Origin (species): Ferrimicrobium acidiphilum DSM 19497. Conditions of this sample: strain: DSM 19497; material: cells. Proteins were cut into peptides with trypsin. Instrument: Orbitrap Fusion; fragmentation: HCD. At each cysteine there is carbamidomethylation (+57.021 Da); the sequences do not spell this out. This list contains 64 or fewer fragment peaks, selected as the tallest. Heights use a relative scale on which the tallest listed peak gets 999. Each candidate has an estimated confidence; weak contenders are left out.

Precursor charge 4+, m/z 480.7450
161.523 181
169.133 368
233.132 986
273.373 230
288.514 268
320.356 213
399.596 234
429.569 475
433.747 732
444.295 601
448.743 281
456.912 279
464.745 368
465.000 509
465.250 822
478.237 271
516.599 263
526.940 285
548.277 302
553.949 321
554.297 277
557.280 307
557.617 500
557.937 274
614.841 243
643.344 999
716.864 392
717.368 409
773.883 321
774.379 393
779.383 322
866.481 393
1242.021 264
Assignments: a(2) = 233.132 | y(8)^2 = 433.747 | y(4) = 444.295 | parent-CH4SO^4 = 464.745 | parent-CH4SO^4 13C = 465.000 | parent-CH4SO^4 13C2 = 465.250 | y(13)^3 = 478.237 | y(15)^3 = 553.949 | y(11)^2 = 614.841 | y(12)^2 = 643.344 | y(13)^2 = 716.864 | y(13)^2 13C = 717.368 | y(14)^2 = 773.883 | y(14)^2 13C = 774.379 | y(8) = 866.481
First choice: M[+15.9949]IINM[+15.9949]GPQHPSTHGVLR
ID confidence: good, 90%
Close rivals: none
Modified residues: oxidation on M1 and oxidation on M5
Theoretical neutral mass: 1918.9506 Da
Protein: NADH-quinone oxidoreductase subunit D (nqo4, A0A0D8FXH2)
Location: 67-83
Protein's organism: Ferrimicrobium acidiphilum
Measured neutral mass: 1918.951 Da
Order not shown by the fragments: M1-I2, P7-H9, P10-H13, G14-R17